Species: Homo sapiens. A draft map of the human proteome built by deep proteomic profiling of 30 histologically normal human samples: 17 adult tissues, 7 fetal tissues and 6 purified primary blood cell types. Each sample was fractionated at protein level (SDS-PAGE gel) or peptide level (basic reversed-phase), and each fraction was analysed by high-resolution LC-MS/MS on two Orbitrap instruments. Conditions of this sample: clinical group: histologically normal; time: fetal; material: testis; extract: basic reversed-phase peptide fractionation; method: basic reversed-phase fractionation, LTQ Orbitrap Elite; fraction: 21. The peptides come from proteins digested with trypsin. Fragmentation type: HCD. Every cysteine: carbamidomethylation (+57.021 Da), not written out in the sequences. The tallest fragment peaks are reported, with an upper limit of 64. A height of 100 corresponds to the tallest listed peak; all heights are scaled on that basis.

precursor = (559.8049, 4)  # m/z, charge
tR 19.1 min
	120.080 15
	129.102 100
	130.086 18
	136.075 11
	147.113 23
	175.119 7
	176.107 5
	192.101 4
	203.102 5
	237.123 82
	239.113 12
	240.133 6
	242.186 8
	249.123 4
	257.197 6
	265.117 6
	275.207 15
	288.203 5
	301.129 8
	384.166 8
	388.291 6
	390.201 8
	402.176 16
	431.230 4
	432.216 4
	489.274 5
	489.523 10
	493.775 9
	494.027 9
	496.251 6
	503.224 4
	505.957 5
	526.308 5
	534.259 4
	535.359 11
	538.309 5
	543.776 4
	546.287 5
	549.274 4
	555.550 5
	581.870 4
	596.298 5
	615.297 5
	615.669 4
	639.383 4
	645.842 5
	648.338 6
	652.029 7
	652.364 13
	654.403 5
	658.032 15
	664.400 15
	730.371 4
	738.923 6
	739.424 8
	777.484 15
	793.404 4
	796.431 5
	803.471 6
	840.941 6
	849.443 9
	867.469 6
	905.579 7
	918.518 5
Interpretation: TYHTEKAEDKQKLEFLKK
Posterior probability: 0.99
Alternative assignments: none close
Modified residues: none
Error: +0.3 ppm
Intensity explained: 70%
Backbone bonds with an ion: 11 of 17
Protein's organism: Homo sapiens
Order taken from the database: T1-Y2, E5-K6, A7-Q11
Fragment ions: 129.10 y1-H2O, 237.12 a2, 147.11 y1, 130.09 y1-NH3, 402.18 b3, 664.40 y5, 120.08 immonium F, 658.03 y16^3, 275.21 y2, 777.48 y6, 239.11 internal-HT, 136.08 immonium Y, 535.36 y4, 493.78 y16^4, 494.03 y16^4 isotope, 390.20 internal-LEF, 242.19 internal-KL, 739.42 y12^2 isotope, 384.17 b3-H2O, 301.13 internal-YH, 905.58 y7, 265.12 b2, 257.20 y2-H2O, 388.29 y3, 738.92 y12^2, 496.25 internal-HTEK, 555.55 precursor-NH3^4, 503.22 b4